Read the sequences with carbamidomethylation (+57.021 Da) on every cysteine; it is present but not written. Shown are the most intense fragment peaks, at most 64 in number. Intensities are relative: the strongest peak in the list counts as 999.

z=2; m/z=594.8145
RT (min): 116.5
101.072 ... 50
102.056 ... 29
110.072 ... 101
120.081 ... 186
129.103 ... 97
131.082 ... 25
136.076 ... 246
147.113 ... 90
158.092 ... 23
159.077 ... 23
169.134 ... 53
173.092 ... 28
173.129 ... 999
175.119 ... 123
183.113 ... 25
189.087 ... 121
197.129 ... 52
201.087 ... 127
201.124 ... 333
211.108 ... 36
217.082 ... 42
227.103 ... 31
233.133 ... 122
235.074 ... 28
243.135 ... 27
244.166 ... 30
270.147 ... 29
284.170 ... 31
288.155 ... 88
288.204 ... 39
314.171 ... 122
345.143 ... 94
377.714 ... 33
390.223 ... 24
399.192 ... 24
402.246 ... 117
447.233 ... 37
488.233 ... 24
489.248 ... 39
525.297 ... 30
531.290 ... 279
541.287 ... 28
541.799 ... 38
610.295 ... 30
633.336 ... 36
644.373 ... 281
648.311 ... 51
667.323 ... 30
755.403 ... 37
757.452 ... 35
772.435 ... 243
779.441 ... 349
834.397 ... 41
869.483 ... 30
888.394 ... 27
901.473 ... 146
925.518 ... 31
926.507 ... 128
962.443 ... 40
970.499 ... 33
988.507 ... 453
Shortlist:
1. SLSQ(+0.98)QIENIR [0.99]
Modifications: deamidation on Q4
Precursor error: -0.1 ppm
Intensity explained: 60%
From protein: Collagen alpha-1(I) chain (COL1A1, P02452)
Position in protein: 1237-1246
Organism: Homo sapiens
Order not shown by the fragments: S1-L2
Annotated peaks:
101.072 ... 50 "imm. Q"
102.056 ... 29 "imm. E"
110.072 ... 101 "unassigned"
120.081 ... 186 "unassigned"
129.103 ... 97 "unassigned"
131.082 ... 25 "unassigned"
136.076 ... 246 "unassigned"
147.113 ... 90 "unassigned"
158.092 ... 23 "y1-NH3"
159.077 ... 23 "unassigned"
169.134 ... 53 "unassigned"
173.092 ... 28 "unassigned"
173.129 ... 999 "a2"
175.119 ... 123 "y1"
183.113 ... 25 "b2-H2O"
189.087 ... 121 "internal-SQ(+0.98)-CO"
197.129 ... 52 "unassigned"
201.087 ... 127 "unassigned"
201.124 ... 333 "b2"
211.108 ... 36 "unassigned"
217.082 ... 42 "internal-SQ(+0.98)"
227.103 ... 31 "unassigned"
233.133 ... 122 "unassigned"
235.074 ... 28 "unassigned"
243.135 ... 27 "internal-IE"
244.166 ... 30 "unassigned"
270.147 ... 29 "b3-H2O"
284.170 ... 31 "unassigned"
288.155 ... 88 "b3"
288.204 ... 39 "y2"
314.171 ... 122 "unassigned"
345.143 ... 94 "internal-SQ(+0.98)Q"
377.714 ... 33 "y6-H2O++"
390.223 ... 24 "unassigned"
399.192 ... 24 "b4-H2O"
402.246 ... 117 "y3"
447.233 ... 37 "unassigned"
488.233 ... 24 "unassigned"
489.248 ... 39 "unassigned"
525.297 ... 30 "unassigned"
531.290 ... 279 "y4"
541.287 ... 28 "unassigned"
541.799 ... 38 "unassigned"
610.295 ... 30 "unassigned"
633.336 ... 36 "unassigned"
644.373 ... 281 "y5"
648.311 ... 51 "unassigned"
667.323 ... 30 "unassigned"
755.403 ... 37 "y6-NH3"
757.452 ... 35 "unassigned"
772.435 ... 243 "y6"
779.441 ... 349 "unassigned"
834.397 ... 41 "unassigned"
869.483 ... 30 "unassigned"
888.394 ... 27 "unassigned"
901.473 ... 146 "y7"
925.518 ... 31 "unassigned"
926.507 ... 128 "unassigned"
962.443 ... 40 "unassigned"
970.499 ... 33 "y8-H2O"
988.507 ... 453 "y8"

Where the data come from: Species sampled: Homo sapiens. Sample details: material: cells; extract: HLA class I bound peptides (immunoprecipitation); fraction: SCX fraction 2. Method used for fragmentation: HCD.